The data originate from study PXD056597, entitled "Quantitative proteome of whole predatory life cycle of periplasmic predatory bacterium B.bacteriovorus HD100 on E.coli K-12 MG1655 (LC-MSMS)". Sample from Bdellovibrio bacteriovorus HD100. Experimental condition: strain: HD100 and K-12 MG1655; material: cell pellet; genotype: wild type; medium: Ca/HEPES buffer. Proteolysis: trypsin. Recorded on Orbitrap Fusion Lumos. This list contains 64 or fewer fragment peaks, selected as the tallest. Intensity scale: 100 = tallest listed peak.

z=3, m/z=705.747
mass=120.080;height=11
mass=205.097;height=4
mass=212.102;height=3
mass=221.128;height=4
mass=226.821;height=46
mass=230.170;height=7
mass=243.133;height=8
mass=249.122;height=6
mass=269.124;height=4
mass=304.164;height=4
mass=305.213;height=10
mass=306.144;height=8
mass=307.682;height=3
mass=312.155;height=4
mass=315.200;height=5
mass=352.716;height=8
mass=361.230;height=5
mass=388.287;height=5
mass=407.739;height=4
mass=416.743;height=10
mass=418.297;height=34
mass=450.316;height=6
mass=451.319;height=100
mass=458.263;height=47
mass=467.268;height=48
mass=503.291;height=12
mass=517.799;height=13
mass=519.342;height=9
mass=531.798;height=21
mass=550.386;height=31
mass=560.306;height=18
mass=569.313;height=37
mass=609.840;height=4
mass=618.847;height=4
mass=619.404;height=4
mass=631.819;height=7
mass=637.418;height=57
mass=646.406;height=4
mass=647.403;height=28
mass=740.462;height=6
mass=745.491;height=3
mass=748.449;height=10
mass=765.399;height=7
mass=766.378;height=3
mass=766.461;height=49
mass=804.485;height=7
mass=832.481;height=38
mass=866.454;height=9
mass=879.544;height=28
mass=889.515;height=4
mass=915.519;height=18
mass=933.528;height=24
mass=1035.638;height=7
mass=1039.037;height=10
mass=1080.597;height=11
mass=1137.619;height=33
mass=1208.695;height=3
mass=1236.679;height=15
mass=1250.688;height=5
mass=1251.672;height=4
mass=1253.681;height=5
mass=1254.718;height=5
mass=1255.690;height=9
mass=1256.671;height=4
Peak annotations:
y1+ +K(+304.21): 451.319
y2+ +V: 550.386
y3+ +S: 637.418
y4+ +E: 766.461
y5+ +I: 879.544
y7+ +GV: 1035.638
b1+ +(+304.21)-I: 418.297
b2+ +T: 519.342
b3+ +Q: 647.403
b5+ +GQ: 832.481
b6+ +T: 933.528
b7+ +F: 1080.597
b8+ +G: 1137.619
b9+ +V: 1236.679
y4-H2O+: 748.449
b6-H2O+: 915.519
a3+: 619.404
a5+: 804.485
a9+: 1208.695
internal FG: 205.097
internal TF-CO: 221.128
internal IE: 243.133
internal TF: 249.122
internal FGV: 304.164
internal TFG: 306.144
imm. F: 120.080
tag ion: 305.213
Best match: (+304.21)-ITQGQTFGVIESVK(+304.21), 99%
Monoisotopic mass: 2114.2233 Da | Intensity explained: 58% | From protein: Glycine cleavage system H protein (gcvH, A0A1Z3NBC6) | Residues the ladder does not order: G4-Q5